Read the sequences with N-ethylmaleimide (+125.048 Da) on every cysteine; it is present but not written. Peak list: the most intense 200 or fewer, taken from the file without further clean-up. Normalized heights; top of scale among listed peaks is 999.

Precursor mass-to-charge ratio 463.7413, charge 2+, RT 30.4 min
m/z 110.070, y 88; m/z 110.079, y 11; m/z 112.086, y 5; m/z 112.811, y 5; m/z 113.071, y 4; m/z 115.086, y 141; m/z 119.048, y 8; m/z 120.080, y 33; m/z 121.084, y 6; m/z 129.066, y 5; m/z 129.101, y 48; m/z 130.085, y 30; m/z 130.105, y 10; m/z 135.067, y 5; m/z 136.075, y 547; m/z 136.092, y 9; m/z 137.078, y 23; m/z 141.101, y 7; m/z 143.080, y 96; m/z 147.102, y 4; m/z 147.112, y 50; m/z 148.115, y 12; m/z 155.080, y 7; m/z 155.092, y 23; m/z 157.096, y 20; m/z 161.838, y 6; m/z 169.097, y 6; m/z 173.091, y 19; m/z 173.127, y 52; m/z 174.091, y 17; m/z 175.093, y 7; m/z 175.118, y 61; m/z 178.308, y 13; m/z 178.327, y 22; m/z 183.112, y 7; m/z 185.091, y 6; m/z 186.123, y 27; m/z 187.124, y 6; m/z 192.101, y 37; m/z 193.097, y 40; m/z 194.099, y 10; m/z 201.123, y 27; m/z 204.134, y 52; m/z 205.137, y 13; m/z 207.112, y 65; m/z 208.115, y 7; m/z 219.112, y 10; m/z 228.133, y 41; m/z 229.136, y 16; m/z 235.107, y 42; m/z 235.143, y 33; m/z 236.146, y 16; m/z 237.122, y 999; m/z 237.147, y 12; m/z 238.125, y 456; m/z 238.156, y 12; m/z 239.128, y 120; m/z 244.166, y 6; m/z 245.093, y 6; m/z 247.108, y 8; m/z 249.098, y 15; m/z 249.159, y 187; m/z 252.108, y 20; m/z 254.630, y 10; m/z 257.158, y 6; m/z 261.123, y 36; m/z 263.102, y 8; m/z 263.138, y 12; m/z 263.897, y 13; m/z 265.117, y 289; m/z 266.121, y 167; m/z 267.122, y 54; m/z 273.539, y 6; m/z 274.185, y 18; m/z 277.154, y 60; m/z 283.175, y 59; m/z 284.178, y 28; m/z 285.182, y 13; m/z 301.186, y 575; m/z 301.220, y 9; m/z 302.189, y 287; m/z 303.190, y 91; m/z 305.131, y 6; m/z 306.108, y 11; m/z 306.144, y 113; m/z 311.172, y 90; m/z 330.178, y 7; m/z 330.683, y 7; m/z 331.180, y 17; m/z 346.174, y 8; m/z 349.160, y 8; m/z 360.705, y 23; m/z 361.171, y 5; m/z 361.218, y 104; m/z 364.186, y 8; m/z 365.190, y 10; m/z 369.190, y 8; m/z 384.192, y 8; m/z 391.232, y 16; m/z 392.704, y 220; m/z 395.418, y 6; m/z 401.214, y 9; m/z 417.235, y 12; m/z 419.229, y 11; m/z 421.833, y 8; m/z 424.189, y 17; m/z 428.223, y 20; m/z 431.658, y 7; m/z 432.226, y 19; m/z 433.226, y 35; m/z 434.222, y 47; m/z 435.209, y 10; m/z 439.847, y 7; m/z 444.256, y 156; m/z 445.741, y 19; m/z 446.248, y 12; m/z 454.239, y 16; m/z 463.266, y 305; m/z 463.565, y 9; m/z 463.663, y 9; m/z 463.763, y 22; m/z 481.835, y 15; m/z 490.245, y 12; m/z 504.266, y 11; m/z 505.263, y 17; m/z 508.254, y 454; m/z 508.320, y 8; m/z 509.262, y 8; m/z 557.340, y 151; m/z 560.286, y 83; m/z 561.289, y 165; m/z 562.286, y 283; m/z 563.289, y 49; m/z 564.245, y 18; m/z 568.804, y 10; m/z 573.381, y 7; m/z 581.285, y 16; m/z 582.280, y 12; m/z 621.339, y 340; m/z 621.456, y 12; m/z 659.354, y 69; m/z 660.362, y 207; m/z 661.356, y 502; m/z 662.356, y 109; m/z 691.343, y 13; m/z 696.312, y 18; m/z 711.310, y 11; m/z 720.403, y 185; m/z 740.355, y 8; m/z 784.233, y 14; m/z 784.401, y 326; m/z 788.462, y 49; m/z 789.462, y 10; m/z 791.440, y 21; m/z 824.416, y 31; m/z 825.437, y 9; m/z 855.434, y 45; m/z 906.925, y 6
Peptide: AAYIM[Oxidation]SVR
Assignment confidence: confident
Mods: oxidation on M5; Molecular formula: C40H67N11O12S; Monoisotopic mass: 925.4691 Da; Error: -1.2 ppm; Explained intensity: 32%; Bonds covered: 7 of 7; Neutral mass: 925.468 Da
Interpreted peaks: imm(R-NH3) (112.086), a2 (115.086), imm(Y) (136.075), imm(Y) isotope (137.078), b2 (143.080), y1 (175.118), y4++ (254.630), y2-NH3 (257.158), y2 (274.185), b3 (306.144), y5++ (311.172), y6-CH4SO++ (360.705), y3 (361.218), y6-NH3++ (384.192), a4 (391.232), y6++ (392.704), b4-H2O (401.214), b4 (419.229), int. YIM[Oxidation] (424.189), y7++ (428.223), y4-CH4SO (444.256), y4-H2O (490.245), y4 (508.254), y4 isotope (509.262), y5-CH4SO (557.340), y5 (621.339), y6-CH4SO (720.403), y6 (784.401), y7-CH4SO (791.440), y7 (855.434)
Further peaks fit a co-eluting peptide: TYVGAMPGK/2 at m/z 462.24, with y1 (147.112), y2 (204.134), b2 (265.117), y3 (301.186), b3 (364.186), y4 (432.226), y6 (560.286), y7 (659.354)

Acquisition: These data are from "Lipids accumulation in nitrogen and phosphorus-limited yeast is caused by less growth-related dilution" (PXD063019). Species in the dataset: Yarrowia lipolytica and Rhodotorula toruloides. Sample conditions: strain: IFO0880; material: cells; method: label-free data-dependent acquisition, Orbitrap Fusion Lumos. Protease used: trypsin. Fragmentation by HCD.